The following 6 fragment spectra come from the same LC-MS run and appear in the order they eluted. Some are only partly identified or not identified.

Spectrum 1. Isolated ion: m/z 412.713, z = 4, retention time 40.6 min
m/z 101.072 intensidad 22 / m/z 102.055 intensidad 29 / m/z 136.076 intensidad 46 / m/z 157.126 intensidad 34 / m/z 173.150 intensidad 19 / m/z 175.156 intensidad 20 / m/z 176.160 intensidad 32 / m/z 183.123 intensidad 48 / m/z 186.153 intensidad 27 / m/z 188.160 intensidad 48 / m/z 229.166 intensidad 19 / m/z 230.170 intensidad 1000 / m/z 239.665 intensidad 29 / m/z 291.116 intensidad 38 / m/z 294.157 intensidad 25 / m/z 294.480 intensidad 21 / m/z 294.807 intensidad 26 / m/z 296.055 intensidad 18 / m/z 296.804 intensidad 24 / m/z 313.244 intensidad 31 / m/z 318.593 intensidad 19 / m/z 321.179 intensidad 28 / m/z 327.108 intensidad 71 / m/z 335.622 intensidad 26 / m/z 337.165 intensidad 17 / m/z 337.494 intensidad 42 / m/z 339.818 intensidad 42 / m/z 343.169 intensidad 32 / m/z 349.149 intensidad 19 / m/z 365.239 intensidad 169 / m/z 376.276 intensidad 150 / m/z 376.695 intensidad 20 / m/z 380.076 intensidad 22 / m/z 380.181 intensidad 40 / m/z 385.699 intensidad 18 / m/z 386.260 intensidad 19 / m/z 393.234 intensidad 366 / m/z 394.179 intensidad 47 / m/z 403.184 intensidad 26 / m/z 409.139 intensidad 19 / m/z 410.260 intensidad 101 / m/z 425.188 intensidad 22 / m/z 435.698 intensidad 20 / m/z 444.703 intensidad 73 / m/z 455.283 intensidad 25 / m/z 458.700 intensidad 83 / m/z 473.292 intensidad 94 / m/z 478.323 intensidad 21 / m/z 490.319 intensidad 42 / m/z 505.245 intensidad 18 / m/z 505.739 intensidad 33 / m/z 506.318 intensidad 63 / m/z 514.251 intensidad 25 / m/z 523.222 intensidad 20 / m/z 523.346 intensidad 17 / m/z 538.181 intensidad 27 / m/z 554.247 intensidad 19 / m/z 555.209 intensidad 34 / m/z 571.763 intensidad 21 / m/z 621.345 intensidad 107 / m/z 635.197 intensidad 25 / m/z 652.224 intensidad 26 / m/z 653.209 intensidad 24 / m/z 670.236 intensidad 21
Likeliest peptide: (+229.16)-YIDQEELNK(+229.16) and a calcium ion in place of two protons (+37.947 Da), position not fixed by the fragments [probable]
Ions assigned: 376.276 y_1, 490.319 y_2, 385.699 y_4++, 514.251 y_6++, 571.763 y_7++, 393.234 b_1, 506.318 b_2, 621.345 b_3, 473.292 y_2-NH3, 376.695 y_4-H2O++, 505.245 y_6-H2O++, 505.739 y_6-NH3++, 365.239 a_1, 478.323 a_2, 538.181 internal QEE(+37.95)L, 101.072 imm(Q), 102.055 imm(E), 136.076 imm(Y), 230.170 tag ion

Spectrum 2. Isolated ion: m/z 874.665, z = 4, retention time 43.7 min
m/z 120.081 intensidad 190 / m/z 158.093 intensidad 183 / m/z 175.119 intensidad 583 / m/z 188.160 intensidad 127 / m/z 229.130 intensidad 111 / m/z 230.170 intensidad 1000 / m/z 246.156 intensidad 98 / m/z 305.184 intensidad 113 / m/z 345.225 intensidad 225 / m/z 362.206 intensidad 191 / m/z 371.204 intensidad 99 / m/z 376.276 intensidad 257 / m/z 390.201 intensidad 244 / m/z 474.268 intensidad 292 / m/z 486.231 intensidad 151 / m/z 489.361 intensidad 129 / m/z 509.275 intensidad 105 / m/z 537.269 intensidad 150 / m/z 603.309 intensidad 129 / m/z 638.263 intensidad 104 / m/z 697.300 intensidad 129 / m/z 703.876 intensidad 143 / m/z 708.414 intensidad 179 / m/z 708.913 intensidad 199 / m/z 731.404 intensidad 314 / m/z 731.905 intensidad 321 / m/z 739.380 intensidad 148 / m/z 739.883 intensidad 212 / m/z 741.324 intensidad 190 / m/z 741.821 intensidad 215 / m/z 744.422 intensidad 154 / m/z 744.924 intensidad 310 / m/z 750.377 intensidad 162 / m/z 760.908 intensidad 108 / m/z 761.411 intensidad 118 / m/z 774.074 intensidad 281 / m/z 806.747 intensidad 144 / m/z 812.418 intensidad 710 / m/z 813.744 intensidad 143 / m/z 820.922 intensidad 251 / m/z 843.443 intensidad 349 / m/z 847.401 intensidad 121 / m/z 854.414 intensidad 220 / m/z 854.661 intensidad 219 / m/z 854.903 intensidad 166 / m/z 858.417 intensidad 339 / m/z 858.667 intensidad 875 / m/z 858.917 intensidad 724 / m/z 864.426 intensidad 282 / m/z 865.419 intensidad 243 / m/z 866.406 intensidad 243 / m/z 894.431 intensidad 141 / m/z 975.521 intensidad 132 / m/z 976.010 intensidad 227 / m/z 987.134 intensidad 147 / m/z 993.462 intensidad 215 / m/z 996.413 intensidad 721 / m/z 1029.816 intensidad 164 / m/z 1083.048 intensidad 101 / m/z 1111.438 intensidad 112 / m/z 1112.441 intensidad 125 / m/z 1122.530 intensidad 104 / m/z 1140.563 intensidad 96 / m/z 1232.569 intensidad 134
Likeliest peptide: (+229.16)-C(+57.02)FC(+57.02)M(+15.99)TDDRVDK(+229.16)TLEQQENFEEVAR at M+1 [uncertain]; alternatively (+229.16)-C(+57.02)FC(+57.02)M(+15.99)TDDRVDK(+229.16)TLEQQ(+0.98)ENFEEVAR [outside chance]; alternatively (+229.16)-C(+57.02)FC(+57.02)M(+15.99)TDDRVDK(+229.16)TLEQ(+0.98)QENFEEVAR [outside chance]
Ions assigned under the best match: 175.119 y_1, 246.156 y_2, 345.225 y_3, 474.268 y_4, 603.309 y_5, 750.377 y_6, 864.426 y_7, 993.462 y_8, 774.074 y_17+++, 812.418 y_18+++, 390.201 b_1, 537.269 b_2, 697.300 b_3, 158.093 y_1-NH3, 229.130 y_2-NH3, 847.401 y_7-NH3, 996.413 b_6-CH4SO, 1111.438 b_7-CH4SO, 362.206 a_1, 509.275 a_2, 858.417 parent-CH4SO++++, 371.204 internal DRV, 486.231 internal DDRV, 120.081 imm(F), 230.170 tag ion, 858.667 parent-CH4SO++++ M+1, 858.917 parent-CH4SO++++ M+2, 1112.441 b_7-CH4SO M+1

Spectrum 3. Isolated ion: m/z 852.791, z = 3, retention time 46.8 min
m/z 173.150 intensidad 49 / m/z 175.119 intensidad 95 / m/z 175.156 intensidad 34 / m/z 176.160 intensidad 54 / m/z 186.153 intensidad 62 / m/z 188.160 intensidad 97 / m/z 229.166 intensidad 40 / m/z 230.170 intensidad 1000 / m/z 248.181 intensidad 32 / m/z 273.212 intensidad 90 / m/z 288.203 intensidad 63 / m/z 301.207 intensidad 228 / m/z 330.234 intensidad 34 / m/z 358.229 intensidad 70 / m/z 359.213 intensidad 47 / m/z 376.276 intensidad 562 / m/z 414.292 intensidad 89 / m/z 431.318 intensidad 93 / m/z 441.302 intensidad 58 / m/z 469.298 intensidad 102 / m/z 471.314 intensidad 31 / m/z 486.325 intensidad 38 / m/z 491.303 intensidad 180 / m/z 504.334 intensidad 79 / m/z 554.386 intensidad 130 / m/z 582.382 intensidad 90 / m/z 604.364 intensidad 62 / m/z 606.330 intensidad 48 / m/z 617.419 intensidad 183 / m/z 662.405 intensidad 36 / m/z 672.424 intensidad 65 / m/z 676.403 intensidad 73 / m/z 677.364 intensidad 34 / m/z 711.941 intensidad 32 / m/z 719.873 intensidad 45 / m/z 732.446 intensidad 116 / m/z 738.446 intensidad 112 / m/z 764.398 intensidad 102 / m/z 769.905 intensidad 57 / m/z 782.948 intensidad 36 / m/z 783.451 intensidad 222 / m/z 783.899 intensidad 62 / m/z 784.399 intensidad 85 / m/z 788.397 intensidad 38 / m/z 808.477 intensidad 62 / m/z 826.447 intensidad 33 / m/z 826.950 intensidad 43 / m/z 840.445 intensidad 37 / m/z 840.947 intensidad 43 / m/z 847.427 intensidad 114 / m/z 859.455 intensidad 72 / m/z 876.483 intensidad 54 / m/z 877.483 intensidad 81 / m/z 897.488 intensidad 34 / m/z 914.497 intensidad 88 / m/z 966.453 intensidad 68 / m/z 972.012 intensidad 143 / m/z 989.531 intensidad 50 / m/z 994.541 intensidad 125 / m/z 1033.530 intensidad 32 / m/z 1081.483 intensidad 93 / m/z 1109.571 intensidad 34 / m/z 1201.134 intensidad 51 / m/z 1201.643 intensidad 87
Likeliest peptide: (+229.16)-ALW(+3.99)C(+57.02)SDDK(+229.16)QILSADDK(+229.16) [probable]
Intensity explained: 49%
Residues the ladder does not order: S5-D6, L11-S12
Ions assigned: 376.276 y_1, 491.303 y_2, 606.330 y_3, 677.364 y_4, 877.483 y_6, 738.446 y_9++, 301.207 b_1, 414.292 b_2, 604.364 b_3, 764.398 b_4, 966.453 b_6, 1081.483 b_7, 719.873 b_8++, 783.899 b_9++, 840.445 b_10++, 1033.530 b_14++, 273.212 a_1, 230.170 tag ion, 784.399 b_9++ M+1, 840.947 b_10++ M+1

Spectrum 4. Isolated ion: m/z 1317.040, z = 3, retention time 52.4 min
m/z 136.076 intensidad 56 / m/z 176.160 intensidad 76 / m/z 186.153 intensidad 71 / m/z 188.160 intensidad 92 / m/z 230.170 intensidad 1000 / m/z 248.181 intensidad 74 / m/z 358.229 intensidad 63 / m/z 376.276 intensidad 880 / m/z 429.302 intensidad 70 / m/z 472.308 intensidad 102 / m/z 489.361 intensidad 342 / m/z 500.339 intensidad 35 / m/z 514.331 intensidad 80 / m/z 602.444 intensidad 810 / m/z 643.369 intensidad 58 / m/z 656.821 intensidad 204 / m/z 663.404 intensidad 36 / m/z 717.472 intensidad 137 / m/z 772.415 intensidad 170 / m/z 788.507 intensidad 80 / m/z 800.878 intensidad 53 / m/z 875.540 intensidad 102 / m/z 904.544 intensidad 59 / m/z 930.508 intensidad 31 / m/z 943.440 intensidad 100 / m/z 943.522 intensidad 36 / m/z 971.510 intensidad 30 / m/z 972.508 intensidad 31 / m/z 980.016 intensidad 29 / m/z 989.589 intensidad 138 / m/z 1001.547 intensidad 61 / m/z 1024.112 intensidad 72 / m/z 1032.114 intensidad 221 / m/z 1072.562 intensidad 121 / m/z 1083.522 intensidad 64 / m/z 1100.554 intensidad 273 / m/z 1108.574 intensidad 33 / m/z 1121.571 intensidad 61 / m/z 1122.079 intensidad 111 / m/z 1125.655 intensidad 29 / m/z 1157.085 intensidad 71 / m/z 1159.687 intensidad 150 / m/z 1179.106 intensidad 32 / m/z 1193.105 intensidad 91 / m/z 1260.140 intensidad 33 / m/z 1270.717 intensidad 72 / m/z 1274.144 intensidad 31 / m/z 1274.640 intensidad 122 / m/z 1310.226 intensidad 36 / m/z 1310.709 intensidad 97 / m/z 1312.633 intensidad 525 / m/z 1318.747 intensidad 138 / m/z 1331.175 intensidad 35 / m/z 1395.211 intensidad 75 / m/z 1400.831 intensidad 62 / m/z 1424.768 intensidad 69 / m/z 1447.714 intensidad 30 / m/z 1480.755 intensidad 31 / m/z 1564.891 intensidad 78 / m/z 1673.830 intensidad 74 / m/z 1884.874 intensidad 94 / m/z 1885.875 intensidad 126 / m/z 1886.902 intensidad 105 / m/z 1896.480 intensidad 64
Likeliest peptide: (+229.16)-QREEQAEPDGTEVADK(+229.16)AAYLQGLNSADLLK(+229.16) at M+2 [probable]; alternatively (+229.16)-QREEQAEPDGTEVADK(+229.16)AAYLQ(+0.98)GLNSADLLK(+229.16) at M+1 [outside chance]
Intensity explained: 78%
Residues the ladder does not order: Q5-A6, P8-D9, G10-D15, A18-Y19, L20-Q21, G22-L23
Ions assigned under the best match: 376.276 y_1, 489.361 y_2, 602.444 y_3, 717.472 y_4, 788.507 y_5, 875.540 y_6, 989.589 y_7, 1159.687 y_9, 1400.831 y_11, 1032.114 y_15++, 358.229 b_1, 514.331 b_2, 643.369 b_3, 772.415 b_4, 971.510 b_6, 1100.554 b_7, 1312.633 b_9, 656.821 b_9++, 1884.874 b_15, 1121.571 b_16++, 1157.085 b_17++, 1274.144 b_19++, 1270.717 y_10-NH3, 1083.522 b_7-NH3, 943.522 a_6, 1072.562 a_7, 429.302 internal K(+229.16)A, 500.339 internal K(+229.16)AA, 663.404 internal K(+229.16)AAY, 136.076 imm(Y), 230.170 tag ion, 972.508 b_6 M+1, 1122.079 b_16++ M+1, 1274.640 b_19++ M+1, 1885.875 b_15 M+1

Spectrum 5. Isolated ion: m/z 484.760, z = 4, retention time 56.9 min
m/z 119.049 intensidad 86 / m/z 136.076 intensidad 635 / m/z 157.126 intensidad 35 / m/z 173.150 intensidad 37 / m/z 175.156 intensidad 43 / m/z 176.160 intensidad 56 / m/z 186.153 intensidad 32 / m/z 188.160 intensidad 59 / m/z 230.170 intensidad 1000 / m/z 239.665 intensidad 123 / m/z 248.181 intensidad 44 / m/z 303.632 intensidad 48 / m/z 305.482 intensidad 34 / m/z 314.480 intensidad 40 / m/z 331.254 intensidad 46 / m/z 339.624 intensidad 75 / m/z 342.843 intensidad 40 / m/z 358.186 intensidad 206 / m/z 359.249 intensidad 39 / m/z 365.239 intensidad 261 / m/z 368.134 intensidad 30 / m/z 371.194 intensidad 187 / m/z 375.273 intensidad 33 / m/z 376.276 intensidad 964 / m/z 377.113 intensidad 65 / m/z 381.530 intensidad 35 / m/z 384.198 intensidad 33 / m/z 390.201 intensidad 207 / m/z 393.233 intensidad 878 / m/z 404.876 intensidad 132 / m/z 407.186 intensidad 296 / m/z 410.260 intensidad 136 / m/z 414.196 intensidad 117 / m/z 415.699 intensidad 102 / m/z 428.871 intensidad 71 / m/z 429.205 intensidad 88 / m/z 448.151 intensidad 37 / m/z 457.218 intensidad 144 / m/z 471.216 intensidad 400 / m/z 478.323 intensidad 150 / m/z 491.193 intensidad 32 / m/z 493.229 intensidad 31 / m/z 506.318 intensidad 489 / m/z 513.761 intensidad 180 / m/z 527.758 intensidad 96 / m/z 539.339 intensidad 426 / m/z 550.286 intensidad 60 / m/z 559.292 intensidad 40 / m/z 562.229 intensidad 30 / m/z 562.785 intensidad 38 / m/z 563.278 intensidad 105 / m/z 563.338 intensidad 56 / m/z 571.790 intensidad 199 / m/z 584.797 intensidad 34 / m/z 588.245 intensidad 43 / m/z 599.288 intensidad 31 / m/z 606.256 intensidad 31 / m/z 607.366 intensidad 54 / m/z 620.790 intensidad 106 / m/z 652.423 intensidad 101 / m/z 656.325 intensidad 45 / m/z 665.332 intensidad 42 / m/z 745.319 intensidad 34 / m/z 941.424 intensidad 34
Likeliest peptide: (+229.16)-YITPDQLADLYK(+229.16) plus a calcium ion in place of two protons (+37.947 Da), site not determined [probable]
Ions assigned: 376.276 y_1, 539.339 y_2, 652.423 y_3, 559.292 y_7++, 665.332 y_9++, 393.233 b_1, 506.318 b_2, 607.366 b_3, 359.249 y_1-NH3, 550.286 y_7-H2O++, 656.325 y_9-H2O++, 365.239 a_1, 478.323 a_2, 136.076 imm(Y), 230.170 tag ion

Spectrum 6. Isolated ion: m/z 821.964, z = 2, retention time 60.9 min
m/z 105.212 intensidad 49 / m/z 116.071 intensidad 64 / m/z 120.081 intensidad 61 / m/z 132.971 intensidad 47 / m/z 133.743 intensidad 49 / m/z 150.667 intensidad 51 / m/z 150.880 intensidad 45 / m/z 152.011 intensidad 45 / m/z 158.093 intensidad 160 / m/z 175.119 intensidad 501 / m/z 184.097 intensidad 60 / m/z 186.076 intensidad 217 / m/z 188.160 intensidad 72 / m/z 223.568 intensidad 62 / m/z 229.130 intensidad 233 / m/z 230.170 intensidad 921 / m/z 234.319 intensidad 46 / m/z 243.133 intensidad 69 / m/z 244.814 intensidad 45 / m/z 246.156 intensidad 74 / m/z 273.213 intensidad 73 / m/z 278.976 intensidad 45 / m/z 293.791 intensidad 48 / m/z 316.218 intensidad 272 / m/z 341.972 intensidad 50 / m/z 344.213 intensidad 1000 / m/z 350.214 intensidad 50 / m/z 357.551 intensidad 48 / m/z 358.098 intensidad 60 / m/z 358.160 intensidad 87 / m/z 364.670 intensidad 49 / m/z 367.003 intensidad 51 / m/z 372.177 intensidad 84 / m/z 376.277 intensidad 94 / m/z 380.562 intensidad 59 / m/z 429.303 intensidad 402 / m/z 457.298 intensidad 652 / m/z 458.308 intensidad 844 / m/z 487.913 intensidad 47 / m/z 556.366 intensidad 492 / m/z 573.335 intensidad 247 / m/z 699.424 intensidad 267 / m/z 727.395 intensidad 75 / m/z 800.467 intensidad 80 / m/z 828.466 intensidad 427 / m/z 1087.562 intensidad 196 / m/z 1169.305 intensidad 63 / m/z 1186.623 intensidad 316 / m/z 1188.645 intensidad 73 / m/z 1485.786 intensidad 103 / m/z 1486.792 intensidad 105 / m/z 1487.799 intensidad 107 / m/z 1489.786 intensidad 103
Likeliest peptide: (+229.16)-NIVE(+14.02)EIEDLVAR [probable]
Intensity explained: 77%
Residues the ladder does not order: I6-E7, L9-V10
Ions assigned: 175.119 y_1, 246.156 y_2, 458.308 y_4, 573.335 y_5, 1087.562 y_9, 1186.623 y_10, 344.213 b_1, 457.298 b_2, 556.366 b_3, 699.424 b_4, 828.466 b_5, 158.093 y_1-NH3, 229.130 y_2-NH3, 316.218 a_1, 429.303 a_2, 800.467 a_5, 243.133 internal VE(+14.02), 358.160 internal IED, 372.177 internal VE(+14.02)E, 230.170 tag ion

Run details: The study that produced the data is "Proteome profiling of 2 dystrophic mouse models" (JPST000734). The specimen is from Mus musculus. Conditions of this sample: strain: C57BL/6 background; material: tibialis anterior muscle; health: mixed: healthy and Duchenne muscular dystrophy models; time: 16 weeks of age; multiplexed genotypes: wild type, mdx, mdx52 (3 mice each); fraction: IEF fraction 28. Protein digestion was performed with trypsin. Fragmentation: HCD; instrument: Q Exactive.